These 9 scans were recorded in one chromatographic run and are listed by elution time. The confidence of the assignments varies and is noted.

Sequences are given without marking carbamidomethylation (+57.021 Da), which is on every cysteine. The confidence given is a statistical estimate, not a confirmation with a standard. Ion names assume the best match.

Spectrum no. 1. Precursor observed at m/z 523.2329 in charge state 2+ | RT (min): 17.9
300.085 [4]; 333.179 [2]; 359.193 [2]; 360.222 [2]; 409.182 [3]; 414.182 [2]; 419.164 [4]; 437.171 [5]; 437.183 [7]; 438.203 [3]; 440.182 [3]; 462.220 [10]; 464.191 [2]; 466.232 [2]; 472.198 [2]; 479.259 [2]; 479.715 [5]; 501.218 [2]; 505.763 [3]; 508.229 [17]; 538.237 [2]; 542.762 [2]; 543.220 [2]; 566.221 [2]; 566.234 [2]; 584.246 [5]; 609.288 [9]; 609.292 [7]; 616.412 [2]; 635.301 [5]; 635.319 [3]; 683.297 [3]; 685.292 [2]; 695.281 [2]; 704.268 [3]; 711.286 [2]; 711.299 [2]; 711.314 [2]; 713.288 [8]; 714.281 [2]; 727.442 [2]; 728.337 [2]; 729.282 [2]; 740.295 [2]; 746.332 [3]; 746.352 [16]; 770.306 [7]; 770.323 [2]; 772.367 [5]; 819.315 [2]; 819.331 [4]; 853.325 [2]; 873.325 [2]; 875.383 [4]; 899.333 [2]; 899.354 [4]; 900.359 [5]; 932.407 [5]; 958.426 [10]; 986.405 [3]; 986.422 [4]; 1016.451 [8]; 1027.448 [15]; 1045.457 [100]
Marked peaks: -
Best candidate: no confident match

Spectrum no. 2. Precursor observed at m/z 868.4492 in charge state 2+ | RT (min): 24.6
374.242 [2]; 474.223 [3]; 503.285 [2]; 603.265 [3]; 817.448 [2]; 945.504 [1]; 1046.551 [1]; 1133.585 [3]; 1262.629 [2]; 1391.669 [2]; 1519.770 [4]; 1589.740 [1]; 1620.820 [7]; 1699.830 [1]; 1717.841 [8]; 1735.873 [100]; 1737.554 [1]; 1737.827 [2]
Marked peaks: -
Best candidate: unidentified

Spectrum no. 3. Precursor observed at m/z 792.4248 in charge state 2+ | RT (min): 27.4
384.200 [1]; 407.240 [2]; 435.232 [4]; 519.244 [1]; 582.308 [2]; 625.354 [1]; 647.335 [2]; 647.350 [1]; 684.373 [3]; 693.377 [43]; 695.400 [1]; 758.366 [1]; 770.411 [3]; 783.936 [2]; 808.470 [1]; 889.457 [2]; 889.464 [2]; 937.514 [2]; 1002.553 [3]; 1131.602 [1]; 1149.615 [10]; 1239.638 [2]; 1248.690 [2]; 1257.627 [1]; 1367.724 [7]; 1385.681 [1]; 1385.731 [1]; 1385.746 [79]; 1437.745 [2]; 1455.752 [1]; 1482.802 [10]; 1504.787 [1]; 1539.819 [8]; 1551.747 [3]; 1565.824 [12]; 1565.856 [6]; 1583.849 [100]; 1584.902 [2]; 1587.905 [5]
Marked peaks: -
Best candidate: not identified

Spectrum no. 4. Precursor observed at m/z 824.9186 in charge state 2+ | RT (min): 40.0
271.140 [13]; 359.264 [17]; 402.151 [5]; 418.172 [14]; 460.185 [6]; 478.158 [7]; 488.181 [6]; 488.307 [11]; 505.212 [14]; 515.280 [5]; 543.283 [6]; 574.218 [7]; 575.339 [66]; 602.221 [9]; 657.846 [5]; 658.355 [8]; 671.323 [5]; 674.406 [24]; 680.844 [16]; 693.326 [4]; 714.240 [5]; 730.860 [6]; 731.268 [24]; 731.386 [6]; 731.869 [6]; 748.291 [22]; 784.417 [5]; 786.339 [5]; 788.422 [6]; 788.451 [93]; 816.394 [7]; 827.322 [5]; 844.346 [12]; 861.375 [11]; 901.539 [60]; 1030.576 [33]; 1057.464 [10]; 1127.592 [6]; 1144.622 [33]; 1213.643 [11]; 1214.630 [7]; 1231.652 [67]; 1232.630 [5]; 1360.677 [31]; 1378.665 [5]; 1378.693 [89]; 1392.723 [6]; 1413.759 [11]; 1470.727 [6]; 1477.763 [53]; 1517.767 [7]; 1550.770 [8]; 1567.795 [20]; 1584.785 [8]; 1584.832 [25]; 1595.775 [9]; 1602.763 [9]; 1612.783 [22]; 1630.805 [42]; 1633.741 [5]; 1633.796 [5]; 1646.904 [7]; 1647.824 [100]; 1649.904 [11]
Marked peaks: -
Best candidate: none found
Seems to contain ions of: GNVM(ox)SNQINVSELVK/2 at m/z 824.42, with 271.140: b3 | 359.264: y3 | 488.307: y4 | 575.339: y5 | 674.406: y6 | 788.451: y7 | 901.539: y8

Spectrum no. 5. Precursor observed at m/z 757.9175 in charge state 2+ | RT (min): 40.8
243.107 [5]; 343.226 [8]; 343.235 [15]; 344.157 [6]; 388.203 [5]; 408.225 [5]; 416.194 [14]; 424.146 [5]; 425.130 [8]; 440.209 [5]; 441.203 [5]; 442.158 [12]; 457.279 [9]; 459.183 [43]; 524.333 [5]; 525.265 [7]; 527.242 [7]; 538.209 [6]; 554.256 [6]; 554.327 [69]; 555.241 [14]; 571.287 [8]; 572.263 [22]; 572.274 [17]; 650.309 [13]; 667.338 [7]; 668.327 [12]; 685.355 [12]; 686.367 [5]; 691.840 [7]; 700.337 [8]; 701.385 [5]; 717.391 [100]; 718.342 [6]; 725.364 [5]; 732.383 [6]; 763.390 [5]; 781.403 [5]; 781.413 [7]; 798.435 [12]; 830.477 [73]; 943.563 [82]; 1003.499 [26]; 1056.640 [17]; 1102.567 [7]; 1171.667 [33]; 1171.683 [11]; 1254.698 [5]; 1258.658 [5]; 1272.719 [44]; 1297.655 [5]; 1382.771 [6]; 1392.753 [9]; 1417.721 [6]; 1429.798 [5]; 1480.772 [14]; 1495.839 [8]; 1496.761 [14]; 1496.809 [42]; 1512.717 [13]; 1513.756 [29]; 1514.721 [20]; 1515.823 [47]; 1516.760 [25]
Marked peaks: -
Best candidate: not identified

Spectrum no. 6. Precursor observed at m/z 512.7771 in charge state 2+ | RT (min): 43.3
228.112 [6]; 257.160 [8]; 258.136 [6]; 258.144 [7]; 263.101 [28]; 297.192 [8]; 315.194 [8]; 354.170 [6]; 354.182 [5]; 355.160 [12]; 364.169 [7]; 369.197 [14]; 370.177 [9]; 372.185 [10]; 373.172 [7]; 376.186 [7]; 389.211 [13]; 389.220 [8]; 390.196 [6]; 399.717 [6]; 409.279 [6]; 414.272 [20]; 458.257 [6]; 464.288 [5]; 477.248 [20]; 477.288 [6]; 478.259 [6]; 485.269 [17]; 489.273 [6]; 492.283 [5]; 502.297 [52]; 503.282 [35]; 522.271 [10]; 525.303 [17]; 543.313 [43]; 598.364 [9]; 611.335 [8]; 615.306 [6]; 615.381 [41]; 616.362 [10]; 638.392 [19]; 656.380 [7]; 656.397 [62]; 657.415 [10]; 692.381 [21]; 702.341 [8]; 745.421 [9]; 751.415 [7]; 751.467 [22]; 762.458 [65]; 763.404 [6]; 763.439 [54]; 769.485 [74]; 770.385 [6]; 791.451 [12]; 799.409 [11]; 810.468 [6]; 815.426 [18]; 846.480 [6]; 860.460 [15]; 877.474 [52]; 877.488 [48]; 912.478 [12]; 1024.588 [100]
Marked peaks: -
Best candidate: no peptide assigned

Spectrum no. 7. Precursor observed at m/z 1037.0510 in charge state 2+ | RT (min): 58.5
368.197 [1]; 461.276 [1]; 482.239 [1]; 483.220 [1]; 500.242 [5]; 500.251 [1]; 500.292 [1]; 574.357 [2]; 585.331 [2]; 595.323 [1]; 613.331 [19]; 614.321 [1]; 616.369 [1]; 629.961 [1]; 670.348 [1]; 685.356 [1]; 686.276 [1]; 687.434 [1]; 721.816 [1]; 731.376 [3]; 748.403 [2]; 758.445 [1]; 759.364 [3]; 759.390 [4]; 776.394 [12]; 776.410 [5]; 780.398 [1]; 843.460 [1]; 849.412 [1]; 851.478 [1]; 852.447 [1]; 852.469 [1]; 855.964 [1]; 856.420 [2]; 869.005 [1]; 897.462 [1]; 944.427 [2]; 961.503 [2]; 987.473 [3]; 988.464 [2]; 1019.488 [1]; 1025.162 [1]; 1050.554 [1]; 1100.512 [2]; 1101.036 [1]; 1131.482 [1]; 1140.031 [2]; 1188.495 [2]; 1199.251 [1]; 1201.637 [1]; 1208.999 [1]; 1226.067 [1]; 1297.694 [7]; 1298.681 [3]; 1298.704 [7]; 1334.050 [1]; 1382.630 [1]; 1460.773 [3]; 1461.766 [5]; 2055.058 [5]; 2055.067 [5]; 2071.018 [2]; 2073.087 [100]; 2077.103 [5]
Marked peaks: -
Best candidate: none found

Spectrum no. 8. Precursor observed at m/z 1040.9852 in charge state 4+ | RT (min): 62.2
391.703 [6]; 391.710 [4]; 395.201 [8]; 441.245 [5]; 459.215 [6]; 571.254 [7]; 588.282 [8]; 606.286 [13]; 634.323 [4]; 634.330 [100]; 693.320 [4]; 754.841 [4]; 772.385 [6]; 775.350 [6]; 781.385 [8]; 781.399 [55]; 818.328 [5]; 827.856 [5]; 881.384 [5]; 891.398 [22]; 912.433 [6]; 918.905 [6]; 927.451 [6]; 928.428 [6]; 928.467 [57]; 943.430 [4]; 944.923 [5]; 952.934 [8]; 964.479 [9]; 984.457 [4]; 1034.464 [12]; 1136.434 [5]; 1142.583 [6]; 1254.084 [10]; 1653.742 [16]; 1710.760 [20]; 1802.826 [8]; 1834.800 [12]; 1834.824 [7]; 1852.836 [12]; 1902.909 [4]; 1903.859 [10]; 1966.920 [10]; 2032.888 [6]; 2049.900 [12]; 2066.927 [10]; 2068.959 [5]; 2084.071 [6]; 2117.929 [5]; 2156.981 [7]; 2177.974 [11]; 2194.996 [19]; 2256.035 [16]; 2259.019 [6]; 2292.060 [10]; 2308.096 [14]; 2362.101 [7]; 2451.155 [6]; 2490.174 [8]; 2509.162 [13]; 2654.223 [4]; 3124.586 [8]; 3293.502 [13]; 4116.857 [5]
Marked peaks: -
Best candidate: unassigned
Seems to contain ions of: SNVGTFSTGLDDPTNFGAALQYTCTNNGNTLFFPAAGYR/4 at m/z 1040.73, with 395.201: y3 | 606.286: b6 | 634.330: y6 | 693.320: b7 | 781.399: y7 | 928.467: y8 | 964.479: b10 | 1653.742: b16 | 1710.760: b17 | 1802.826: y16 | 1852.836: b19 | 2066.927: y18 | 2194.996: y19 | 2308.096: y20

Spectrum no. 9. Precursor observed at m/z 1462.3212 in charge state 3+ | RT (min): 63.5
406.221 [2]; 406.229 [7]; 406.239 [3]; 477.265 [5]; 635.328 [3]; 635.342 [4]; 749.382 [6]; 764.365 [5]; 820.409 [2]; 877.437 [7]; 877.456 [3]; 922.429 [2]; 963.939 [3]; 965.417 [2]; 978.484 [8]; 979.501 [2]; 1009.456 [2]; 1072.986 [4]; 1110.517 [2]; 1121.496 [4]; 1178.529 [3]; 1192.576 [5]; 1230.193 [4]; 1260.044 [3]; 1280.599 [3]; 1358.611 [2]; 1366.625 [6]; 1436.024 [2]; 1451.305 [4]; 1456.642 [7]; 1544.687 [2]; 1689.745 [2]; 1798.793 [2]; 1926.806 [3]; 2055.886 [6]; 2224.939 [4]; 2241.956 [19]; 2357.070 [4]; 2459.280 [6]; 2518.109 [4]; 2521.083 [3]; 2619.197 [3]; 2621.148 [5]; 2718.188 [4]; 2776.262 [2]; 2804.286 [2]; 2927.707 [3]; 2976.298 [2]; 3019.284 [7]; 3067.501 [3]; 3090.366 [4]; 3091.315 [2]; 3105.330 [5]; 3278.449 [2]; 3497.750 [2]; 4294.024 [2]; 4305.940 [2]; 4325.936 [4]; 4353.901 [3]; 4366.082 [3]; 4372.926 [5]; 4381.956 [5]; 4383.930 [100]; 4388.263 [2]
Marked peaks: -
Best candidate: not identified

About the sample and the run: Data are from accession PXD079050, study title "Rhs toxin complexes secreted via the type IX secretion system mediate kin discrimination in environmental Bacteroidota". Sample: Chryseobacterium nematophagum. The sample: material: culture supernatant (secreted proteins); genotype: wild type; time: overnight culture; extract: TCA precipitation. The enzyme used for digestion was trypsin. The experiment used timsTOF HT as its mass spectrometer.